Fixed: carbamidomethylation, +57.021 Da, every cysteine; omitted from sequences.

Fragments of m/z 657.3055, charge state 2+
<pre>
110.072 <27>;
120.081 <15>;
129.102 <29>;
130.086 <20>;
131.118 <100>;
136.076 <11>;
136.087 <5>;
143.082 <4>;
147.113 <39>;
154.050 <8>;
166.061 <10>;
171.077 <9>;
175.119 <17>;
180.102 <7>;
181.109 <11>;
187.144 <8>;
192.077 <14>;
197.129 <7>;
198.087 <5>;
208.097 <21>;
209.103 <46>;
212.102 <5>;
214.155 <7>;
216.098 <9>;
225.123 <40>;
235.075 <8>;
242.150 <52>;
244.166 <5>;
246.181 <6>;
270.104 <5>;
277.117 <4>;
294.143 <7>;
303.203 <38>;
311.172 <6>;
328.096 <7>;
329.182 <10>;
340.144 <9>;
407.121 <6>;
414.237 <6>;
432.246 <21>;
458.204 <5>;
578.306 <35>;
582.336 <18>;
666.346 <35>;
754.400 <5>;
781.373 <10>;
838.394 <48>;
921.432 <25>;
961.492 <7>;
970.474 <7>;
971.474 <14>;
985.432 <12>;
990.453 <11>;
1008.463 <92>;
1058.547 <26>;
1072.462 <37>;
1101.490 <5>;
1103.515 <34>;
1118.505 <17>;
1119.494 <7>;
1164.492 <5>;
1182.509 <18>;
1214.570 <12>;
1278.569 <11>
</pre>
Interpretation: LQSM(+15.99)GDSFEGVK
Confidence in the match: very high, 99%
Calculated mass: 1312.5969 Da | Intensity explained: 50% | Cleavages seen: 9 of 11 | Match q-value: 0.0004 | Precursor neutral mass: 1312.596 Da | Order not fixed by the main ion series: L1-Q2, S7-F8
Ions assigned: imm F = 120.081; y1-18 = 129.102; y1-17 = 130.086; y1 = 147.113; a2 = 214.155; b2-17 = 225.123; b2 = 242.150; y2 = 246.181; y3 = 303.203; b3-18 = 311.172; b3 = 329.182; SM(+15.99)GD internal = 407.121; y4-18 = 414.237; y4 = 432.246; b4-18 = 458.204; y6 = 666.346; y7 = 781.373; y8 = 838.394; y9-64 = 921.432; y9 = 985.432; y10-64 = 1008.463; y10 = 1072.462; y11-18 = 1182.509

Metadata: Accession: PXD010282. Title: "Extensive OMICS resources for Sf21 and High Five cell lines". Species listed for the study: Spodoptera frugiperda and Trichoplusia ni. Enzyme: trypsin. The peak lists were processed by MaxQuant, which moves fragments of known charge to their 1+ m/z.